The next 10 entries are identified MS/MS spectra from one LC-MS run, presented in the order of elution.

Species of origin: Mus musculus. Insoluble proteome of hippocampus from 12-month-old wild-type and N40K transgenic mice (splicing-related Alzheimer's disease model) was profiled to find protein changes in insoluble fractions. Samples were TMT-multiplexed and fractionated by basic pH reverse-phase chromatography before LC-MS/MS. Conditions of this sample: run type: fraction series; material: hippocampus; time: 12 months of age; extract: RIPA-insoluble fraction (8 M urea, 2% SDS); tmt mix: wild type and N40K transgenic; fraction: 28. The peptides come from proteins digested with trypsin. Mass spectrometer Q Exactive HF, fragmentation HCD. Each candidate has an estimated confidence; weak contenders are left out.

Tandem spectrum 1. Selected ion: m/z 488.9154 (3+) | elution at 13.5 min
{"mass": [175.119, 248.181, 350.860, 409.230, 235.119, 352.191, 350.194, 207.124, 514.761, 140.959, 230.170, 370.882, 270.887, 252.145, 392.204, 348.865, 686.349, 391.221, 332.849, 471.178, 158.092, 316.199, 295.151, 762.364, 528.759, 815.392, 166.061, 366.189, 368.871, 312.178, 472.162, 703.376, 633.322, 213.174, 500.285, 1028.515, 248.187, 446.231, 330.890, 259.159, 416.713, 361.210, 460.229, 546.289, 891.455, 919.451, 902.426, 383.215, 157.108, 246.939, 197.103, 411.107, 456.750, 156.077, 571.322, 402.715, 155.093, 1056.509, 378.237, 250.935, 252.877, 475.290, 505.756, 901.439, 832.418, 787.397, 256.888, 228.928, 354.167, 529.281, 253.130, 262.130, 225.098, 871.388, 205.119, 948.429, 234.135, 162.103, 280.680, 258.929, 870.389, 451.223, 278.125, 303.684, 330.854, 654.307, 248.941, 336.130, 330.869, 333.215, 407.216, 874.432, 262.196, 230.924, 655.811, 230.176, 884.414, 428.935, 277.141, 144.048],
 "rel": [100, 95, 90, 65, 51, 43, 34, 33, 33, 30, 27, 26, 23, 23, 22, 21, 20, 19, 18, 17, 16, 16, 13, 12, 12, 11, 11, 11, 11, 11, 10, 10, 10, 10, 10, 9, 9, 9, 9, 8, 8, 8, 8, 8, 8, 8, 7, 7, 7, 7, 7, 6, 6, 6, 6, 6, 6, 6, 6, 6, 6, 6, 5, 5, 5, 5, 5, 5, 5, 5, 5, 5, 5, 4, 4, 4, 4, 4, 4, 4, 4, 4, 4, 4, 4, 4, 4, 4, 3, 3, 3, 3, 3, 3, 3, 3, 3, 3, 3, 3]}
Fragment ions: y1 (175.119) | y2 (312.178) | y3 (409.230) | y3 2+ (205.119) | y4 (546.289) | y5 (633.322) | y6 (762.364) | y8 (948.429) | b1 (361.210) | b2 2+ (259.159) | b4 (703.376) | b4 2+ (352.191) | b5 (832.418) | b5 2+ (416.713) | b6 (919.451) | b6 2+ (460.229) | b7 (1056.509) | b7 2+ (528.759) | y1-H2O (157.108) | y1-NH3 (158.092) | y2-NH3 (295.151) | y3-H2O (391.221) | y3-NH3 (392.204) | b2-NH3 (500.285) | b3-NH3 (571.322) | b4-NH3 (686.349) | b5-NH3 (815.392) | b6-H2O (901.439) | b6-NH3 (902.426) | b6-H2O 2+ (451.223) | a1 (333.215) | a6 (891.455) | a7 (1028.515) | cleaved tag (230.170)
Plausible peptides:
1. [TMT6plex]-MRADESHPHR 99%

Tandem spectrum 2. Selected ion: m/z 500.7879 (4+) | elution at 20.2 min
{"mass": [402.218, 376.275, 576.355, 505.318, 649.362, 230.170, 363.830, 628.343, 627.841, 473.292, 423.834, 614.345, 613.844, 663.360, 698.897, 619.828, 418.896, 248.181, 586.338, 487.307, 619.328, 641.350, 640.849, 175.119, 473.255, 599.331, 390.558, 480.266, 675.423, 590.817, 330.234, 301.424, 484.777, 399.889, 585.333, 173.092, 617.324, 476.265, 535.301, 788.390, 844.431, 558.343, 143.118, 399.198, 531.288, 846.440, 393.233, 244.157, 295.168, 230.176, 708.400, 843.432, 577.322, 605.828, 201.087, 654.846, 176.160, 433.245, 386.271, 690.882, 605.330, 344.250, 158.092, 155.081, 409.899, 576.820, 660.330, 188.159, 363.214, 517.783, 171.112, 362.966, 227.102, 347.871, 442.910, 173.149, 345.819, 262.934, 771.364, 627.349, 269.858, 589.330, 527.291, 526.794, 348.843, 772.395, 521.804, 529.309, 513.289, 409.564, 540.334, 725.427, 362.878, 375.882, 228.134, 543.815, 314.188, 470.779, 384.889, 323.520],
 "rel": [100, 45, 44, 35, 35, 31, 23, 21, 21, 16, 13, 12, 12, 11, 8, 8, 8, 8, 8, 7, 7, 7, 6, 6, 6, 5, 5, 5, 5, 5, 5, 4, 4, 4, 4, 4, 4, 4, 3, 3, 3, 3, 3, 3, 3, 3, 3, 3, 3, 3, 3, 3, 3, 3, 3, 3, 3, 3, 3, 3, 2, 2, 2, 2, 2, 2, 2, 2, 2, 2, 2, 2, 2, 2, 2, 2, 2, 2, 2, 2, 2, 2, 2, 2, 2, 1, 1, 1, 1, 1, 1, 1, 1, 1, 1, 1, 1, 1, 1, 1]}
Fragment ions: y1 (376.275) | y2 (505.318) | y3 (576.355) | y4 (675.423) | b1 (386.271) | b6 2+ (484.777) | b6 3+ (323.520) | b7 2+ (535.301) | b8 2+ (599.331) | b8 3+ (399.889) | b9 2+ (627.841) | b9 3+ (418.896) | b10 2+ (663.360) | y2-H2O (487.307) | y2-H2O 2+ (244.157) | y3-H2O (558.343) | y11-H2O 2+ (698.897) | b4-NH3 (725.427) | b4-NH3 2+ (363.214) | b6-NH3 2+ (476.265) | b8-NH3 2+ (590.817) | b9-NH3 2+ (619.328) | b10-NH3 2+ (654.846) | int(GAV) (228.134) | cleaved tag (230.170) | b9-NH3 2+ 13C (619.828) | b9 2+ 13C (628.343)
Plausible peptides:
1. [TMT6plex]-RAERPETQGAVAEK[TMT6plex] 99%

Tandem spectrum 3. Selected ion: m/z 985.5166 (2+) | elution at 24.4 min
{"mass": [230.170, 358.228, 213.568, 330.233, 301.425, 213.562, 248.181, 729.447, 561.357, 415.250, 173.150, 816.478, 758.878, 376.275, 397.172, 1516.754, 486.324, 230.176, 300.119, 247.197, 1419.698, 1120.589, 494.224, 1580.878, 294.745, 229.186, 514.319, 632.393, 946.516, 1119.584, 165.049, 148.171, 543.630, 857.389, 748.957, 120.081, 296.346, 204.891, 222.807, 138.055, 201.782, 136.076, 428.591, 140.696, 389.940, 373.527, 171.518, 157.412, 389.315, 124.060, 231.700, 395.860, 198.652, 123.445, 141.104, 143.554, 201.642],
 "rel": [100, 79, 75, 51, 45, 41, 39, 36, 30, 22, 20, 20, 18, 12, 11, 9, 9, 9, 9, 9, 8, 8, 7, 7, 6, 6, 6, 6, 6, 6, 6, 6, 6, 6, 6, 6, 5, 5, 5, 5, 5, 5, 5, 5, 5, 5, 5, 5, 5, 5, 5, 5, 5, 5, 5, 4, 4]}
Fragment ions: y1 (376.275) | y3 (561.357) | y4 (632.393) | y5 (729.447) | y6 (816.478) | y9 (1119.584) | b1 (358.228) | y2-H2O (486.324) | a1 (330.233) | int(PSD) (300.119) | int(PPSD) (397.172) | int(PPPSD) (494.224) | cleaved tag (230.170) | y9 13C (1120.589)
Plausible peptides:
1. [TMT6plex]-QPPPSDSSESPAGQK[TMT6plex] 99%

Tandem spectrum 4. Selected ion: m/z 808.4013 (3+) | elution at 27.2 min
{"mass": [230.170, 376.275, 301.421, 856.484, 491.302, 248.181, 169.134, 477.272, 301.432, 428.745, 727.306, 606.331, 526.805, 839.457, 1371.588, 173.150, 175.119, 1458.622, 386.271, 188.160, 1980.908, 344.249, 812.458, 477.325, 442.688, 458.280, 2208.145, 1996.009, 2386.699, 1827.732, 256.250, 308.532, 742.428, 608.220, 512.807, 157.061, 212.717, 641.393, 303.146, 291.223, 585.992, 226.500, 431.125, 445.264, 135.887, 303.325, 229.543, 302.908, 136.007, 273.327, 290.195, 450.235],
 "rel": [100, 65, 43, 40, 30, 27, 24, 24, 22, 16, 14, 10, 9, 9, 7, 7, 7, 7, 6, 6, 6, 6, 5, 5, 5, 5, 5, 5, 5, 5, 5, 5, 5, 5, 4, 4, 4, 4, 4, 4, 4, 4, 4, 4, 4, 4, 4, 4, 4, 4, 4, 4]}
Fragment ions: y1 (376.275) | y2 (491.302) | y3 (606.331) | y12 (1371.588) | b1 (386.271) | b4 (641.393) | b6 (856.484) | b6 2+ (428.745) | b7 2+ (477.272) | b8 2+ (526.805) | b6-NH3 (839.457) | cleaved tag (230.170)
Plausible peptides:
1. [TMT6plex]-RSPATNPVSSSGGGMSDDDK[TMT6plex] 90%

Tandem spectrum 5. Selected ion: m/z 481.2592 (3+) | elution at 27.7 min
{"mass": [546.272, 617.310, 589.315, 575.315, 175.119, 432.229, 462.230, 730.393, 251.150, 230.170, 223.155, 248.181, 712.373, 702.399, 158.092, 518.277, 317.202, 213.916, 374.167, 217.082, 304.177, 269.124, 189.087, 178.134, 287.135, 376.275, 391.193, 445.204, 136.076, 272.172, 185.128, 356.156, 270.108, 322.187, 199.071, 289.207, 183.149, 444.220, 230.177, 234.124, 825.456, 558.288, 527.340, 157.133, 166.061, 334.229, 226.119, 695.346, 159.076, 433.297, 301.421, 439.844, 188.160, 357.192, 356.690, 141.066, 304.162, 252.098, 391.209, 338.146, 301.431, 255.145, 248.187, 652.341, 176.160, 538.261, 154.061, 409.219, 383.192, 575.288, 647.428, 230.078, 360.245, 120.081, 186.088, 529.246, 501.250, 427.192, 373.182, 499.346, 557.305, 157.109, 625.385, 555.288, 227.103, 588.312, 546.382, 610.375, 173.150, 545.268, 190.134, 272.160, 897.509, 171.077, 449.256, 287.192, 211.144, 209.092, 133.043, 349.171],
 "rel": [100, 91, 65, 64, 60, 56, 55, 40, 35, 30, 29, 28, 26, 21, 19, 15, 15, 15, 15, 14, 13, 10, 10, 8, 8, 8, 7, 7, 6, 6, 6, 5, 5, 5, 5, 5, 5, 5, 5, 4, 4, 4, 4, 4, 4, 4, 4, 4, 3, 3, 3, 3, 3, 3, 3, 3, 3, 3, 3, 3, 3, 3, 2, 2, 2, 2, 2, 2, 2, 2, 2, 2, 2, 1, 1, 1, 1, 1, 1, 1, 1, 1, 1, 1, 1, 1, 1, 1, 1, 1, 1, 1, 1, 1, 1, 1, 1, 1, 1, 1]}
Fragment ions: y1 (175.119) | y2 (304.162) | y3 (391.193) | y4 (462.230) | y5 (575.315) | y6 (712.373) | y6 2+ (356.690) | y7 (825.456) | b1 (317.202) | b2 (432.229) | b3 (546.272) | b4 (617.310) | b5 (730.393) | y1-H2O (157.109) | y1-NH3 (158.092) | y2-NH3 (287.135) | y3-H2O (373.182) | y3-NH3 (374.167) | y4-H2O (444.220) | y4-NH3 (445.204) | y5-H2O (557.305) | y5-NH3 (558.288) | y6-NH3 (695.346) | b3-NH3 (529.246) | a1 (289.207) | a3 (518.277) | a4 (589.315) | a5 (702.399) | int(AS-H2O) (141.066) | int(AL-CO) (157.133) | int(AS) (159.076) | int(AL) (185.128) | int(NA) (186.088) | int(SE-CO) (189.087) | int(SE-H2O) (199.071) | int(SE) (217.082) | int(LH-CO) (223.155) | int(DN) (230.078) | int(LH) (251.150) | int(LAS) (272.160) | int(ALH) (322.187) | int(HLAS) (409.219) | cleaved tag (230.170)
Plausible peptides:
1. [TMT6plex]-SDNALHLASER 99%

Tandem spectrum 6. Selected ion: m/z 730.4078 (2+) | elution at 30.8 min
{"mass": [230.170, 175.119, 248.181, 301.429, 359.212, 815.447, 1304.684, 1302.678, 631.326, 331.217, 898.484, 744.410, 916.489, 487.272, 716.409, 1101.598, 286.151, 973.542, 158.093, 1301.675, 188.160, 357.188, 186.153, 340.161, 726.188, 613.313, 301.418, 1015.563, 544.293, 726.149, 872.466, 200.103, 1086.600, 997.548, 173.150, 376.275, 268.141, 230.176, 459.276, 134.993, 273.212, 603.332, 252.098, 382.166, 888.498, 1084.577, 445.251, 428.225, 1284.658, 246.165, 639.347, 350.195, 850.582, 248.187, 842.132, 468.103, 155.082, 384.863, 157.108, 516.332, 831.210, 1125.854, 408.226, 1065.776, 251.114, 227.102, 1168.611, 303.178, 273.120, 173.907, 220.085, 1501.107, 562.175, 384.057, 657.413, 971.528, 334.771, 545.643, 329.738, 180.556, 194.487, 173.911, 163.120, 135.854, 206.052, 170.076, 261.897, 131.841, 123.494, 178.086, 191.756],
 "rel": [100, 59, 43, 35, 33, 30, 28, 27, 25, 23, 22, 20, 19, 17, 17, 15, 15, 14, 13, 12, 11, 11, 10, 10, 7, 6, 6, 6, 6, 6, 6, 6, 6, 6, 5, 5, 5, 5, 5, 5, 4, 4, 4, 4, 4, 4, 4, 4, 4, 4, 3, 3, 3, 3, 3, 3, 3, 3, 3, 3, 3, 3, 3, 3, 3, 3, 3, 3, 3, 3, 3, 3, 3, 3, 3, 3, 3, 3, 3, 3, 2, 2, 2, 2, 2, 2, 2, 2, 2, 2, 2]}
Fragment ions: y1 (175.119) | y2 (303.178) | y4 (445.251) | y7 (716.409) | y10 (973.542) | y11 (1101.598) | b1 (359.212) | b2 (487.272) | b3 (544.293) | b4 (631.326) | b5 (744.410) | b6 (815.447) | b7 (916.489) | b8 (1015.563) | b9 (1086.600) | y1-H2O (157.108) | y1-NH3 (158.093) | y2-NH3 (286.151) | y3-NH3 (357.188) | y4-NH3 (428.225) | y7-NH3 2+ (350.195) | y11-NH3 (1084.577) | b4-H2O (613.313) | b7-H2O (898.484) | b8-H2O (997.548) | a1 (331.217) | a2 (459.276) | a4 (603.332) | a7 (888.498) | int(AQ) (200.103) | int(QGS) (273.120) | cleaved tag (230.170)
Plausible peptides:
1. [TMT6plex]-EQGSLATVAAQR 99%

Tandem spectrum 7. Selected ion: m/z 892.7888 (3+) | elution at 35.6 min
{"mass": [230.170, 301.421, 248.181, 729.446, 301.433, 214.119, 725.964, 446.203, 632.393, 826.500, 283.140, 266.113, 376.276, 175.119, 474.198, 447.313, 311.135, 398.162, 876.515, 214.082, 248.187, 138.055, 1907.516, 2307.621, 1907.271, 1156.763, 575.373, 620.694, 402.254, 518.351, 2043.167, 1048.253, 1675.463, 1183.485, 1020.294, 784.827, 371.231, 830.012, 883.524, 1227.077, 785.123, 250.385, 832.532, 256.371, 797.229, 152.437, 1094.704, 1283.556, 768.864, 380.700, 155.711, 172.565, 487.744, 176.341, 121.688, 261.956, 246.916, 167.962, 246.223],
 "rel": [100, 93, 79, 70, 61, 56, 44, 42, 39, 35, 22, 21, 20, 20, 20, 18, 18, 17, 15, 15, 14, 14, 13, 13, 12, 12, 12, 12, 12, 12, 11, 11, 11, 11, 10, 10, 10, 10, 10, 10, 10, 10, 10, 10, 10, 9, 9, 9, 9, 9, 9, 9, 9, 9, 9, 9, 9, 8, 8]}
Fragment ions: y1 (376.276) | y2 (447.313) | y3 (518.351) | y4 (575.373) | y5 (632.393) | y6 (729.446) | y7 (826.500) | y8 (883.524) | b3-CH4SO (311.135) | b4-CH4SO (474.198) | cleaved tag (230.170)
Plausible peptides:
1. [Acetyl]-AM[Oxidation]NYSAK[TMT6plex]DEVDGGPAGPPGGAAK[TMT6plex] 90%

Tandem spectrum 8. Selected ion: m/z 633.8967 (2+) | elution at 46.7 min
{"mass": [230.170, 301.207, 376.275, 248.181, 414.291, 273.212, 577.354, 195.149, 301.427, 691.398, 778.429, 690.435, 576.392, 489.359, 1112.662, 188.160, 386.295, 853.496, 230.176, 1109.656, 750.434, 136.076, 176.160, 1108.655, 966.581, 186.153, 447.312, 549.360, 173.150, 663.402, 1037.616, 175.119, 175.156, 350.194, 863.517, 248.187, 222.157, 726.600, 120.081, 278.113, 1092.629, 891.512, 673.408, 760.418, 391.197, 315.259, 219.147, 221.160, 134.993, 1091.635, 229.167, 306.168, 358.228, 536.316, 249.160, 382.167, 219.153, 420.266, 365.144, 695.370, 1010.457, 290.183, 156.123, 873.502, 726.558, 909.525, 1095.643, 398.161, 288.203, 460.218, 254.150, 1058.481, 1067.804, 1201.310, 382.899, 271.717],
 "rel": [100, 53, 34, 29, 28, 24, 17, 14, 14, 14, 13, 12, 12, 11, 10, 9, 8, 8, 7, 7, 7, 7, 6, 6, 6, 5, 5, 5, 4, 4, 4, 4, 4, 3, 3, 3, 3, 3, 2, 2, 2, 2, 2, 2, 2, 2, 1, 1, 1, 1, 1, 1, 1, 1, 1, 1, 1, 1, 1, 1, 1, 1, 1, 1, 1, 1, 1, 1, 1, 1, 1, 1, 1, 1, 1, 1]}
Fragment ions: y1 (376.275) | y2 (489.359) | y3 (576.392) | y4 (690.435) | y5 (853.496) | y6 (966.581) | b1 (301.207) | b2 (414.291) | b3 (577.354) | b4 (691.398) | b5 (778.429) | b6 (891.512) | y4-NH3 (673.408) | b5-H2O (760.418) | b6-H2O (873.502) | a1 (273.212) | a2 (386.295) | a3 (549.360) | a4 (663.402) | a5 (750.434) | a6 (863.517) | int(YN) (278.113) | int(YNS) (365.144) | int(LYN) (391.197) | imm Y (136.076) | cleaved tag (230.170)
Plausible peptides:
1. [TMT6plex]-ALYNSIK[TMT6plex] 99%

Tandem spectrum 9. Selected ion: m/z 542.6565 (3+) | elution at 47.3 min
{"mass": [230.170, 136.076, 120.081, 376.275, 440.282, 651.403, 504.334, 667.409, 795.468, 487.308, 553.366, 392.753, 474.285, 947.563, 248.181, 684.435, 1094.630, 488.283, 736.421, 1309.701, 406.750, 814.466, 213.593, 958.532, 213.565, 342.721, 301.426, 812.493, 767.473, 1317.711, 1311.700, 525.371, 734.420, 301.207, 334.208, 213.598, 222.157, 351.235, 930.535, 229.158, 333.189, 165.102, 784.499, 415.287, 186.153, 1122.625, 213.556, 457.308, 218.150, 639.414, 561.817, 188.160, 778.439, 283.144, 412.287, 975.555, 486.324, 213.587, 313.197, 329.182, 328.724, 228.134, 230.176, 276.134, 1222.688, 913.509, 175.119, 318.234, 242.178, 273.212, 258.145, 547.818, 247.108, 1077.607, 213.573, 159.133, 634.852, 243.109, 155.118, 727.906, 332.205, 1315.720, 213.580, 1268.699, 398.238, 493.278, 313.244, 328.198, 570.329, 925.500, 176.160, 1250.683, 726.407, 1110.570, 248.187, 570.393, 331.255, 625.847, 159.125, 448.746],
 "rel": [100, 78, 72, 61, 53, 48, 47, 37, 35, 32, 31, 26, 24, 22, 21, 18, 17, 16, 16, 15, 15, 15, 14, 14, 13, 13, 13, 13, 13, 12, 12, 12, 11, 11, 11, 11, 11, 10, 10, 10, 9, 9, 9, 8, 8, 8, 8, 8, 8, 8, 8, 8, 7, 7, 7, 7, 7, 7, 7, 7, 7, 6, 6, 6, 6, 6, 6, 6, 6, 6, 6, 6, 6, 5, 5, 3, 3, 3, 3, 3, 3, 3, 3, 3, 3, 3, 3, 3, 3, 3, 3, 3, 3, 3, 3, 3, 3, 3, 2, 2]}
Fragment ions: y1 (376.275) | y2 (504.334) | y3 (651.403) | y4 (814.466) | b1 (301.207) | b2 (457.308) | b2 2+ (229.158) | b3 (570.393) | b4 (684.435) | b4 2+ (342.721) | b5 (812.493) | b5 2+ (406.750) | b6 (975.555) | b6 2+ (488.283) | b7 (1122.625) | b7 2+ (561.817) | b8 (1250.683) | b8 2+ (625.847) | y2-H2O (486.324) | y2-NH3 (487.308) | y5-NH3 (925.500) | b2-NH3 (440.282) | b3-NH3 (553.366) | b4-NH3 (667.409) | b4-NH3 2+ (334.208) | b5-NH3 (795.468) | b5-NH3 2+ (398.238) | b6-NH3 (958.532) | a1 (273.212) | a5 (784.499) | a6 (947.563) | a7 (1094.630) | a8 (1222.688) | int(LN) (228.134) | int(NQ) (243.109) | int(FQ) (276.134) | imm F (120.081) | imm Y (136.076) | cleaved tag (230.170)
Plausible peptides:
1. [TMT6plex]-ARLNQYFQK[TMT6plex] 99%

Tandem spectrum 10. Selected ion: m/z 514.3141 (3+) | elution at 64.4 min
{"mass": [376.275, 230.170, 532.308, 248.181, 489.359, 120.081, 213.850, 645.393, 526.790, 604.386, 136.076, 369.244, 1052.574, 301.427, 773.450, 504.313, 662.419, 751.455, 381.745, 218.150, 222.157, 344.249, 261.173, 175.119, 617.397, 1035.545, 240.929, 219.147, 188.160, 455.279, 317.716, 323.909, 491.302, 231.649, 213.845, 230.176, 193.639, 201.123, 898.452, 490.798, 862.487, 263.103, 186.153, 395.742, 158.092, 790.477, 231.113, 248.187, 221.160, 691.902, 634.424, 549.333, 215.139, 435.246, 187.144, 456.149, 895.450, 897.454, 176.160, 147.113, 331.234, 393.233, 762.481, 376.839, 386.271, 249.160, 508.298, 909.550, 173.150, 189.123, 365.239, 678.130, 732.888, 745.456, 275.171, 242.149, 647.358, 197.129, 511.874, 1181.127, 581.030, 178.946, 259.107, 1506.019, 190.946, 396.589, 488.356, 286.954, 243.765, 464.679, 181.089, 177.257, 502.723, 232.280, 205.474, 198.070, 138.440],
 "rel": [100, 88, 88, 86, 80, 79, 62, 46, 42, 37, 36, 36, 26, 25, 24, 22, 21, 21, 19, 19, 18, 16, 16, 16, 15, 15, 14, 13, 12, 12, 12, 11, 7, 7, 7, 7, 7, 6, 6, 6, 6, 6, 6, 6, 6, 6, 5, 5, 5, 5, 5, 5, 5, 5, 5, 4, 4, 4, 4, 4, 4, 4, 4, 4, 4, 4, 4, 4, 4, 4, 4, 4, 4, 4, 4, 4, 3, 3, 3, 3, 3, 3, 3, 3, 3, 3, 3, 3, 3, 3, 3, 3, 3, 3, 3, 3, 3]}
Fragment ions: y1 (376.275) | y2 (489.359) | y3 (604.386) | y4 (751.455) | b1 (386.271) | b1 2+ (193.639) | b2 (549.333) | b2 2+ (275.171) | b3 (662.419) | b4 (790.477) | b4 2+ (395.742) | b6 (1052.574) | b6 2+ (526.790) | y5-NH3 (862.487) | b2-NH3 (532.308) | b3-NH3 (645.393) | b4-NH3 (773.450) | b6-NH3 (1035.545) | a3 (634.424) | a4 (762.481) | int(LQ) (242.149) | int(FD) (263.103) | imm F (120.081) | imm Y (136.076) | cleaved tag (230.170)
Plausible peptides:
1. [TMT6plex]-RYLQFDIK[TMT6plex] 99%